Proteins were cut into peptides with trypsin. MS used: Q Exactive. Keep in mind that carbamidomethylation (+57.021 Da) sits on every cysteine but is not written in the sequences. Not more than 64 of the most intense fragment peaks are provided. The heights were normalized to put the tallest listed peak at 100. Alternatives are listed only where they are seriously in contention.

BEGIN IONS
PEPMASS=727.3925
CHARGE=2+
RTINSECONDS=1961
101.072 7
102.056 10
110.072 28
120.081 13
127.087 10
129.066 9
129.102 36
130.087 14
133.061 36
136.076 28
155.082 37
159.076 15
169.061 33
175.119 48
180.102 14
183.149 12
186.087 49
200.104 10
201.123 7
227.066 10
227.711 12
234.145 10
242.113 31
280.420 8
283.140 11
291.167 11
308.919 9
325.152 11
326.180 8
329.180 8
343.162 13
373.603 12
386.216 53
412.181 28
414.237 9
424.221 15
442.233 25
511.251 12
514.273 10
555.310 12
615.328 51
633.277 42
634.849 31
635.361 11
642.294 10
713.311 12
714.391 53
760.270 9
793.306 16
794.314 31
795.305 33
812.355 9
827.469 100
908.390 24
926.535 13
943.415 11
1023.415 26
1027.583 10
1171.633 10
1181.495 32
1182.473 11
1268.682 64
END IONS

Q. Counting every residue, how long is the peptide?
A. Peptide length = 15 residues.

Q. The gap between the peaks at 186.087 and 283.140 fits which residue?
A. The two peaks differ by 97.053; this matches proline (P), residue mass 97.053.

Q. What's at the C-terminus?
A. Residue: arginine (R).

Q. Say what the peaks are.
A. 101.072 immonium Q | 127.087 internal PG-CO | 155.082 internal PG | 169.061 b2-NH3 | 175.119 y1 | 186.087 b2 | 201.123 internal TV | 242.113 internal PGS | 283.140 b3 | 329.180 internal VTQ | 343.162 internal PGST | 386.216 y4 | 414.237 y8^2 | 514.273 y5 | 555.310 internal PGSTVL | 615.328 y6 | 634.849 y13^2 | 714.391 y7 | 827.469 y8 | 926.535 y9 | 1027.583 y10 | 1171.633 y12 | 1268.682 y13

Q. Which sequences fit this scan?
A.
* GQPGSTVLVTQPGGR, 99%

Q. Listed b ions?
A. b2 and b3.

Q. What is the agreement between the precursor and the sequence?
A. Error in ppm: +1.3 (calculated m/z 727.3915).

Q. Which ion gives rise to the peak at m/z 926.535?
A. m/z 926.535 is identified as y9, representing the last 9 residues (VLVTQPGGR), charge 1+.